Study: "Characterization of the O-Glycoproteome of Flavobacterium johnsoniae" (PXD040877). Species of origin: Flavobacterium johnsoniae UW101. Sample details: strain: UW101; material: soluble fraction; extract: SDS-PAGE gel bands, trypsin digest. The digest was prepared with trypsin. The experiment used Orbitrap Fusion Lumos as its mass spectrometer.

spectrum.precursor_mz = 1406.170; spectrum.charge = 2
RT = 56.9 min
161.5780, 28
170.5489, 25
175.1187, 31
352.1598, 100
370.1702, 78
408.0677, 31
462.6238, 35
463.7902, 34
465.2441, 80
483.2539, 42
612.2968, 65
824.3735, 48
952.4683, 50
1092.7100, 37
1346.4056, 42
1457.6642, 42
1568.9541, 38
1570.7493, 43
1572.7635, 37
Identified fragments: 175.1187 is y(1)+ +R; 952.4683 is y(8)+; 370.1702 is b(4)+; 483.2539 is b(5)+ +L; 612.2968 is b(6)+ +E; 352.1598 is b(4)-H2O+; 465.2441 is b(5)-H2O+; 824.3735 is b(8)-H2O+
Assignment: (+26)-AGNTLEETITWLC(cam)SSGILTEAFSER
Estimated probability: 40%
Alternatives: none in contention
Precursor neutral mass: 2810.325 Da